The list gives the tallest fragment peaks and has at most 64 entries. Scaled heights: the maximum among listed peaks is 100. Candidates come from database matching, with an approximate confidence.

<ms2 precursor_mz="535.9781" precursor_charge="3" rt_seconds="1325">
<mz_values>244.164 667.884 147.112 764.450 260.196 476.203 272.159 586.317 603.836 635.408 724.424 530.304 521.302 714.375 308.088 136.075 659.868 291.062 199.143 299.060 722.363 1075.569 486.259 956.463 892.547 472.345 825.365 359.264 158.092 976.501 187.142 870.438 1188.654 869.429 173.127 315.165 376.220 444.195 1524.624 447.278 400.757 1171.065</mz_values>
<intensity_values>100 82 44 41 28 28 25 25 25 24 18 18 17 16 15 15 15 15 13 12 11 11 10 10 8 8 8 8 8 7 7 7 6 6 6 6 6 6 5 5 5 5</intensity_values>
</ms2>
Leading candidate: [+57.0215]-TIKGEQKEYLVLK, highly likely, 85%
Calculated monoisotopic mass: 1604.9138 Da | Mass error: -0.8 ppm | Bond coverage: 11 of 12 | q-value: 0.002 | Organism: Mycolicibacterium smegmatis
Peak identities: 136.08 -> immonium Y, 147.11 -> y1, 244.16 -> a2, 260.20 -> y2, 272.16 -> b2, 315.17 -> internal-KGE, 359.26 -> y3, 376.22 -> internal-YLV, 472.35 -> y4, 486.26 -> b8(2+), 530.30 -> precursor-17(3+), 586.32 -> b5, 603.84 -> y10(2+), 635.41 -> y5, 667.88 -> y11(2+), 714.38 -> b6, 724.42 -> y12(2+), 764.45 -> y6, 892.55 -> y7, 1188.65 -> y10-18

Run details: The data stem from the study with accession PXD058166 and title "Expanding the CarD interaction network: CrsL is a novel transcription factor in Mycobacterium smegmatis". The material is from Mycolicibacterium smegmatis. Recorded for this sample: material: cells; genotype: CarD-FLAG; treatment: anhydrotetracycline induction; dose: 1 ng/mL anhydrotetracycline; time: stationary phase (24 h); medium: Middlebrook 7H9 with 0.2% glycerol and 0.05% Tween 80; extract: anti-FLAG immunoprecipitation eluate. The protease used was trypsin. Fragmentation was carried out by HCD, with Orbitrap Fusion Lumos as the instrument.